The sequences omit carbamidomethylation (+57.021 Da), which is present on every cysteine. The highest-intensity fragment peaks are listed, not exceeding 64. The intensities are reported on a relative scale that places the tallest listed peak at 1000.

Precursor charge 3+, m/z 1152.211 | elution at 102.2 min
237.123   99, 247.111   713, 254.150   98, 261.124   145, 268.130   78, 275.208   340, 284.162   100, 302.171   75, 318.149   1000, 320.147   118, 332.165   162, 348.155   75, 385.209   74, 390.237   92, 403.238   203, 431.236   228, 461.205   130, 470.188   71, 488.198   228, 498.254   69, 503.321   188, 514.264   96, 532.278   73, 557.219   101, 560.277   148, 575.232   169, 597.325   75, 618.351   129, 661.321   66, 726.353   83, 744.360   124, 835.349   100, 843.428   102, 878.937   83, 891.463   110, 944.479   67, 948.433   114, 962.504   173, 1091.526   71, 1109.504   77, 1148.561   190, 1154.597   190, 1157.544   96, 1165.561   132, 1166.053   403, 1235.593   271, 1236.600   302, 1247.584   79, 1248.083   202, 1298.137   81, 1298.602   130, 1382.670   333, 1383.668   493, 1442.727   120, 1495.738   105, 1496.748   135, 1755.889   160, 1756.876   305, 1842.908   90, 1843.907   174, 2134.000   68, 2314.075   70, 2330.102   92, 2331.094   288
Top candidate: VM(+15.99)ALETTVTYPTSSDSPYIFSGEACLDLDKK
Confidence: 99%
Modified residues: oxidation on M2; Explained intensity: 70%; Bond coverage: 19 of 30; Neutral mass: 3453.611 Da; Order taken from the database: V1-M2, T7-T9, P11-D15, P17-Y18, E23-A24, C25-L26
Assigned peaks: 247.111 b2; 254.150 b3-CH4SO; 261.124 int YP; 275.208 y2; 284.162 int TTV-H2O; 302.171 int TTV; 318.149 b3; 332.165 int M(+15.99)AL; 348.155 int SPY; 390.237 y3; 403.238 a4; 431.236 b4; 461.205 int M(+15.99)ALE; 488.198 int PTSSD; 503.321 y4; 560.277 b5; 575.232 int PTSSDS; 597.325 b6-CH4SO; 618.351 y5; 661.321 b6; 744.360 b7-H2O; 843.428 b8-H2O; 891.463 y7; 944.479 b9-H2O; 962.504 b9; 1091.526 y9; 1148.561 y10; 1165.561 y21^2; 1235.593 y11; 1236.600 y11 isotope; 1382.670 y12; 1383.668 y12 isotope; 1495.738 y13; 1496.748 y13 isotope; 1755.889 y15; 1842.908 y16; 1843.907 y16 isotope; 2330.102 y21

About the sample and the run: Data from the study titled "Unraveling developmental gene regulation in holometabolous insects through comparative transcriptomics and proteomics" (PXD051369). The origin of the sample is Bombyx mori. Sample details: material: whole animal; time: egg, freshly laid (white); stage: egg. Protease used: trypsin. Spectra were recorded on Orbitrap Exploris 480 using HCD fragmentation.